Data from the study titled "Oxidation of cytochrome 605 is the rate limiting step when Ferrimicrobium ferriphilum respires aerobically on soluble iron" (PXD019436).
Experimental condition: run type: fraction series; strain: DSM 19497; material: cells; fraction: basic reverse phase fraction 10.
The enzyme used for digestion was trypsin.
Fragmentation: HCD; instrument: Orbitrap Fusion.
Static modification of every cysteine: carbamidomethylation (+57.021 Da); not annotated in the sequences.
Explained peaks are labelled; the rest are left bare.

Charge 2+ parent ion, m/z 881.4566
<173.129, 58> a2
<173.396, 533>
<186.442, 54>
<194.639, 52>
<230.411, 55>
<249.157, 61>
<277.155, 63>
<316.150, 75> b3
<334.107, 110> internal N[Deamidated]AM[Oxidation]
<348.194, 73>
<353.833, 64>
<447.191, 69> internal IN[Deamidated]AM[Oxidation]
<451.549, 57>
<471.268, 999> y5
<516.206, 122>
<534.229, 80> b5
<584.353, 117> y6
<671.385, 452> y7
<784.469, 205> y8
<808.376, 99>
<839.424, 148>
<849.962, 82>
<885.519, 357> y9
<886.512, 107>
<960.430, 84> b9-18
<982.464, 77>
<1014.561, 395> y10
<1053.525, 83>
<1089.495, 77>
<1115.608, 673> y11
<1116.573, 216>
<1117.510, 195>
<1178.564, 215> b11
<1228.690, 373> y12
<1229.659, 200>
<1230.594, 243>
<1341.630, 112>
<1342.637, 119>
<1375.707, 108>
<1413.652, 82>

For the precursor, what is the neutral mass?
M = (m/z − 1.00728) × 2 = 1760.899 Da.

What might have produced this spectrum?
SIN[Deamidated]AM[Oxidation]LTETISIPGAAR (0.95)

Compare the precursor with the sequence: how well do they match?
Against the calculated m/z of 881.4562, the error is +0.5 ppm.

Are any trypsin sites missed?
Zero.

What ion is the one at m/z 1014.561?
The peak at m/z 1014.561 belongs to y10, i.e. the last 10 residues (ETISIPGAAR), charge 1+.